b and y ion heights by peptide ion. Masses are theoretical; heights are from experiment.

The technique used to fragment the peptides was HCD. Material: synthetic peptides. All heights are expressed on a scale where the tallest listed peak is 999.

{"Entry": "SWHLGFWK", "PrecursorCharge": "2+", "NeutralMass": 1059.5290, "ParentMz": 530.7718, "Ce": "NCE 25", "ms2": [[147.1128,209,"y1"],[274.1186,275,"b2"],[333.1921,75,"y2"],[394.2161,999,"y6^2"],[411.1775,339,"b3"],[487.2558,152,"y7^2"],[524.2616,132,"b4"],[537.2820,374,"y4"],[581.2831,38,"b5"],[650.3661,463,"y5"],[728.3515,88,"b6"],[787.4250,832,"y6"],[914.4308,111,"b7"]]}

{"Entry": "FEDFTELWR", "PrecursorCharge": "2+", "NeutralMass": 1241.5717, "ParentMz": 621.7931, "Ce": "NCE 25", "ms2": [[175.1190,247,"y1"],[277.1183,643,"b2"],[361.1983,158,"y2"],[392.1452,245,"b3"],[603.3250,227,"y4"],[704.3726,529,"y5"],[851.4410,208,"y6"],[966.4680,999,"y7"],[1095.5105,220,"y8"]]}

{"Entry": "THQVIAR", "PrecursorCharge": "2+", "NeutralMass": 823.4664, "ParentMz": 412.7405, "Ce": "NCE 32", "ms2": [[175.1190,721,"y1"],[239.1139,649,"b2"],[362.2166,218,"y6^2"],[458.3085,243,"y4"],[586.3671,999,"y5"]]}

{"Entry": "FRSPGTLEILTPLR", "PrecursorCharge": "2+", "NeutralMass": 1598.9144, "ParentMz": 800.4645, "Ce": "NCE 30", "ms2": [[175.1190,999,"y1"],[304.1768,595,"b2"],[385.2558,451,"y3"],[391.2088,432,"b3"],[444.7323,132,"b8^2"],[486.3035,157,"y4"],[501.2744,76,"b9^2"],[599.3875,160,"y5"],[605.3637,137,"y11^2"],[648.8797,132,"y12^2"],[712.4716,528,"y6"],[759.4148,98,"b7"],[841.5142,196,"y7"],[888.4574,533,"b8"],[954.5983,74,"y8"],[1001.5414,235,"b9"],[1055.6459,102,"y9"],[1112.6674,155,"y10"],[1114.6255,217,"b10"],[1209.7201,792,"y11"],[1215.6732,421,"b11"],[1296.7522,986,"y12"],[1425.8101,390,"b13"]]}

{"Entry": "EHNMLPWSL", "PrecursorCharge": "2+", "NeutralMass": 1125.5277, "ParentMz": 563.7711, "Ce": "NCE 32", "ms2": [[110.0706,55,"immonium H"],[132.1019,413,"y1"],[219.1339,704,"y2"],[267.1088,311,"b2"],[381.1517,337,"b3"],[502.2660,233,"y4"],[512.1922,637,"b4"],[625.2762,999,"b5"],[722.3290,192,"b6"]]}

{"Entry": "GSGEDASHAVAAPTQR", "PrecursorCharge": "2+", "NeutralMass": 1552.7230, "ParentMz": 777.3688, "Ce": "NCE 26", "ms2": [[175.1190,116,"y1"],[303.1775,11,"y2"],[331.1248,21,"b4"],[404.2252,17,"y3"],[446.1518,56,"b5"],[475.7620,161,"y9^2"],[501.2780,945,"y4"],[517.1889,64,"b6"],[519.2780,108,"y10^2"],[554.7965,232,"y11^2"],[572.3151,519,"y5"],[604.2209,90,"b7"],[612.3100,235,"y12^2"],[643.3522,999,"y6"],[676.8313,33,"y13^2"],[705.3420,176,"y14^2"],[741.2798,365,"b8"],[742.4206,720,"y7"],[748.8580,58,"y15^2"],[812.3170,640,"b9"],[813.4577,698,"y8"],[911.3854,658,"b10"],[950.5167,400,"y9"],[982.4225,427,"b11"],[1037.5487,265,"y10"],[1053.4596,632,"b12"],[1108.5858,86,"y11"],[1223.6127,53,"y12"],[1251.5601,15,"b14"],[1379.6187,37,"b15"]]}

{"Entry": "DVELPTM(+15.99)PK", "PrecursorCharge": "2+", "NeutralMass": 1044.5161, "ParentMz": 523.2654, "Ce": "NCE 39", "ms2": [[147.1128,137,"y1"],[215.1026,999,"b2"],[244.1656,446,"y2"],[295.1544,286,"y5^2"],[344.1452,466,"b3"],[351.6964,7,"y6^2"],[391.2010,199,"y3"],[457.2293,12,"b4"],[492.2487,137,"y4"],[589.3014,975,"y5"],[702.3855,168,"y6"],[831.4280,128,"y7"]]}

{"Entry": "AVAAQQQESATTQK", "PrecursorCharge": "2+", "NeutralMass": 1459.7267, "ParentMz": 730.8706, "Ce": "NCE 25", "ms2": [[147.1128,173,"y1"],[171.1128,508,"b2"],[242.1499,881,"b3"],[275.1714,188,"y2"],[313.1870,535,"b4"],[376.2191,434,"y3"],[441.2456,336,"b5"],[446.7222,13,"y8^2"],[477.2667,421,"y4"],[510.7515,87,"y9^2"],[548.3038,219,"y5"],[569.3042,253,"b6"],[574.7808,392,"y10^2"],[610.2993,581,"y11^2"],[635.3359,453,"y6"],[645.8179,999,"y12^2"],[695.3521,62,"y13^2"],[697.3628,122,"b7"],[764.3785,413,"y7"],[826.4053,101,"b8"],[892.4371,466,"y8"],[913.4374,41,"b9"],[984.4745,60,"b10"],[1020.4956,587,"y9"],[1085.5222,52,"b11"],[1148.5542,369,"y10"],[1186.5698,12,"b12"],[1219.5913,217,"y11"],[1290.6284,177,"y12"],[1314.6284,21,"b13"]]}

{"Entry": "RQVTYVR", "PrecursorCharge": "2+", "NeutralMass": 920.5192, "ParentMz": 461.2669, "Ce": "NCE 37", "ms2": [[175.1190,999,"y1"],[485.2831,137,"b4"],[538.2984,104,"y4"],[637.3668,219,"y5"],[648.3464,277,"b5"],[765.4254,263,"y6"]]}

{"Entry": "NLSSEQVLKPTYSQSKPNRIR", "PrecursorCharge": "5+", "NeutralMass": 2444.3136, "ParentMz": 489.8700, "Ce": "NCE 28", "ms2": [[175.1190,96,"y1"],[228.1343,354,"b2"],[362.5440,92,"y9^3"],[435.7670,184,"y7^2"],[482.9319,616,"y12^3"],[499.7963,164,"y8^2"],[525.6302,263,"y13^3"],[531.2409,76,"b5"],[543.3123,236,"y9^2"],[563.3250,75,"y14^3"],[596.3477,323,"y15^3"],[624.8440,178,"y10^2"],[639.0339,429,"y16^3"],[675.3679,139,"y11^2"],[682.0481,693,"y17^3"],[711.0588,310,"y18^3"],[723.8942,999,"y12^2"],[740.0695,77,"y19^3"],[787.9417,113,"y13^2"],[844.4838,117,"y14^2"]]}

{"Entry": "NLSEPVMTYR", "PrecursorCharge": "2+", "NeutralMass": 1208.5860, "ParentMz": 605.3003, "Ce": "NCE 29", "ms2": [[175.1190,43,"y1"],[228.1343,419,"b2"],[315.1663,64,"b3"],[338.1823,27,"y2"],[383.6995,126,"y6^2"],[439.2299,44,"y3"],[444.2089,14,"b4"],[548.2788,4,"y9^2"],[570.2704,74,"y4"],[669.3389,31,"y5"],[766.3916,918,"y6"],[895.4342,229,"y7"],[982.4662,999,"y8"],[1095.5503,3,"y9"]]}

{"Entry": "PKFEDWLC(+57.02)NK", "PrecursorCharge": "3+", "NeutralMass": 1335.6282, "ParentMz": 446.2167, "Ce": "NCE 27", "ms2": [[147.1128,43,"y1"],[211.0968,19,"y3^2"],[226.1550,102,"b2"],[251.6366,9,"b4^2"],[261.1557,162,"y2"],[267.6389,114,"y4^2"],[309.1501,140,"b5^2"],[360.6785,42,"y5^2"],[373.2234,40,"b3"],[402.1898,219,"b6^2"],[418.1920,5,"y6^2"],[421.1864,999,"y3"],[458.7318,44,"b7^2"],[502.2660,63,"b4"],[534.2704,740,"y4"],[538.7471,10,"b8^2"],[556.2475,8,"y8^2"],[595.7686,5,"b9^2"],[617.2930,175,"b5"],[620.2950,71,"y9^2"],[720.3497,119,"y5"],[803.3723,206,"b6"],[835.3767,27,"y6"],[916.4564,30,"b7"],[964.4193,8,"y7"],[1076.4869,4,"b8"],[1111.4877,5,"y8"]]}

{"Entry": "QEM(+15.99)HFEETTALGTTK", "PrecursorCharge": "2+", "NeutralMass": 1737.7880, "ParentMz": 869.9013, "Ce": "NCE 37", "ms2": [[147.1128,664,"y1"],[248.1605,901,"y2"],[258.1085,302,"b2"],[349.2082,331,"y3"],[405.1439,99,"b3"],[406.2296,999,"y4"],[519.3137,513,"y5"],[590.3508,322,"y6"],[667.8329,260,"y12^2"],[689.2712,130,"b5"],[691.3985,167,"y7"],[792.4462,198,"y8"],[921.4888,224,"y9"],[1048.4041,94,"b8"],[1050.5314,389,"y10"],[1197.5997,521,"y11"]]}